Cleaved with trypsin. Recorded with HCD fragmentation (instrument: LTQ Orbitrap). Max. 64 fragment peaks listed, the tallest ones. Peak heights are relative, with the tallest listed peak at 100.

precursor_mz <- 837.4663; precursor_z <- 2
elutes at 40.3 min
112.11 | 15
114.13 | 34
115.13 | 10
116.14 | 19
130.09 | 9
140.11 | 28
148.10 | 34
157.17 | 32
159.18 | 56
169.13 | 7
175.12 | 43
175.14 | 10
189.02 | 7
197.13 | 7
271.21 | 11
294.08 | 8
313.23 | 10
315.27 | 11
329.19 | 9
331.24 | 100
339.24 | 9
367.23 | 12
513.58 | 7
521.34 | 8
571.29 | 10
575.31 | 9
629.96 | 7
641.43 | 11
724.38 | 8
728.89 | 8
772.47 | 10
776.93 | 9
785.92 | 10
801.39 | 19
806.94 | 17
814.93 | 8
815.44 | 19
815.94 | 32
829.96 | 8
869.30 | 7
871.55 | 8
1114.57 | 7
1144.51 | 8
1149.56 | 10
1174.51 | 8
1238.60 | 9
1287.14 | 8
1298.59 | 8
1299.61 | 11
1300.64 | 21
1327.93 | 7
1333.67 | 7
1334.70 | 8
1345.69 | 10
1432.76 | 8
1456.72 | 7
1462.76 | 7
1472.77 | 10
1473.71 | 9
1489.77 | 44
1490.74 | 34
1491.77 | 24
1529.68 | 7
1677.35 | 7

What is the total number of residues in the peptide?
Residues: 14.

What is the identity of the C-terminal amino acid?
Arginine, written R.

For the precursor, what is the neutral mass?
Subtract 1.00728 from the m/z and multiply the result by 2: 1672.918 Da.

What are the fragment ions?
157.17 a1+ | 175.12 y1+ | 313.23 y2-H2O+ | 331.24 y2+ | 575.31 y4+ | 1149.56 y9+ | 1333.67 y11+ | 1432.76 y12+ | 1472.77 y13-NH3+ | 1489.77 y13+

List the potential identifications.
(+28.03)-K(+28.03)GVAINMVTEEDK(+28.03)R (0.90)

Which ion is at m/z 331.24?
The peak at m/z 331.24 is assigned to y2+, which represents the last 2 residues (KR), charge 1+.

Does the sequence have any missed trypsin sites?
Count: 0.